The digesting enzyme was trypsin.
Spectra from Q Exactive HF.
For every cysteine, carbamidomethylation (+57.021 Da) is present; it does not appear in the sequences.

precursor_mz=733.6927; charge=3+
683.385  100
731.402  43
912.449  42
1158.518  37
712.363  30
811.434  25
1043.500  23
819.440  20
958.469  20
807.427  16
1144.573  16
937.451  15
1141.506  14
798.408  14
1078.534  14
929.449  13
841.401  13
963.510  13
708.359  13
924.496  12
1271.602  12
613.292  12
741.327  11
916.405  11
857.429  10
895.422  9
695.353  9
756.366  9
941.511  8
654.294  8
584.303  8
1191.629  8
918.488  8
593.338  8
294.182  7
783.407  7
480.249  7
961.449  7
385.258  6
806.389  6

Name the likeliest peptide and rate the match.
- LFQEM(ox)DVNKDGVVDLADFK - 0.99

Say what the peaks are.
712.363 -> prec-CH4SO+++, 1043.500 -> y18++, 807.427 -> y7, 1078.534 -> y10, 841.401 -> y15++, 963.510 -> y9, 708.359 -> y6, 593.338 -> y5, 294.182 -> y2, 480.249 -> y4, 961.449 -> y17-NH3++